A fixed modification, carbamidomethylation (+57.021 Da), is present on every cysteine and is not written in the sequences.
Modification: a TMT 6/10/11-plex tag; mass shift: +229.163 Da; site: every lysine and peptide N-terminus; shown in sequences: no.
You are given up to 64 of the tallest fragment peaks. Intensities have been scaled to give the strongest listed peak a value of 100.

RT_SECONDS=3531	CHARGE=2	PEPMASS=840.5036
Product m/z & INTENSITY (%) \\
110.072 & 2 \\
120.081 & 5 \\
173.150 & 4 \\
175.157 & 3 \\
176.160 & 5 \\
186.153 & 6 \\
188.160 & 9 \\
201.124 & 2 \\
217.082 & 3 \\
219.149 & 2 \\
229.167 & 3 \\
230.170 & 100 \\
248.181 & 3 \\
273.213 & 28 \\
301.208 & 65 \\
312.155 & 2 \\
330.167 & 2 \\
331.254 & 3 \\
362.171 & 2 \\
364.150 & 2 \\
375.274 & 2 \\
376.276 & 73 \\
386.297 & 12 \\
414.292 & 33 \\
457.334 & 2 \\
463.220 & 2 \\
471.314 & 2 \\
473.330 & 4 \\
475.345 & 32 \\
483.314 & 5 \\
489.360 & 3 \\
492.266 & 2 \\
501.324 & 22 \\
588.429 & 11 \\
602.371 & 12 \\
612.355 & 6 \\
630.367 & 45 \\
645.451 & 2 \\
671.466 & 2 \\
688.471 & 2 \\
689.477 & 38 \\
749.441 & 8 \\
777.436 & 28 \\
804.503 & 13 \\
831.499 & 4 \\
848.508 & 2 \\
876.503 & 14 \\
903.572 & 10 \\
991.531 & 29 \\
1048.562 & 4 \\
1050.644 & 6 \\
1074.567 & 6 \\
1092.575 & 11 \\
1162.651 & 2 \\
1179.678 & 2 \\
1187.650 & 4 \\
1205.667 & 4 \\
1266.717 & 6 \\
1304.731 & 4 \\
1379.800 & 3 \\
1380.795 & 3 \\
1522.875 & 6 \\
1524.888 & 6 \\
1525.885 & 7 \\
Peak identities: 120.081 -> Imm-F, 201.124 -> internal-LS, 217.082 -> internal-SE, 230.170 -> whole tag, 273.213 -> a1+, 301.208 -> b1+, 312.155 -> internal-LSE-H2O, 330.167 -> internal-LSE, 362.171 -> internal-FVD, 364.150 -> internal-SEF, 376.276 -> y1+, 386.297 -> a2+, 414.292 -> b2+, 457.334 -> y2-H2O+, 463.220 -> internal-SEFV, 473.330 -> a3+, 475.345 -> y2+, 483.314 -> b3-H2O+, 501.324 -> b3+, 588.429 -> y3+, 602.371 -> a4+, 612.355 -> b4-H2O+, 630.367 -> b4+, 671.466 -> y4-H2O+, 689.477 -> y4+, 749.441 -> a5+, 777.436 -> b5+, 804.503 -> y5+, 831.499 -> precursor-H2O++, 848.508 -> a6+, 876.503 -> b6+, 903.572 -> y6+, 991.531 -> b7+, 1050.644 -> y7+, 1074.567 -> b8-H2O+, 1092.575 -> b8+, 1162.651 -> y8-NH3+, 1179.678 -> y8+, 1187.650 -> b9-H2O+, 1205.667 -> b9+, 1266.717 -> y9+, 1304.731 -> b10+, 1379.800 -> y10+, 1380.795 -> y10+ M+1
Assignment: ALSEFVDTLVK
Posterior probability: 99%
Modified residues: only the fixed ones; Monoisotopic mass: 1678.9911 Da; Error: +0.9 ppm; Explained intensity: 90%; Protein match: [Pyruvate dehydrogenase (acetyl-transferring)] kinase isozyme 4, mitochondrial (Pdk4, O70571); Neutral mass: 1678.993 Da

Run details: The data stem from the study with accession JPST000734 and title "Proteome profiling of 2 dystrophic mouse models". Origin (species): Mus musculus. The sample: strain: C57BL/6 background; material: tibialis anterior muscle; health: mixed: healthy and Duchenne muscular dystrophy models; time: 16 weeks of age; multiplexed genotypes: wild type, mdx, mdx52 (3 mice each); fraction: IEF fraction 41. Digestion of the proteins employed trypsin. Mass spectrometer Q Exactive, fragmentation HCD.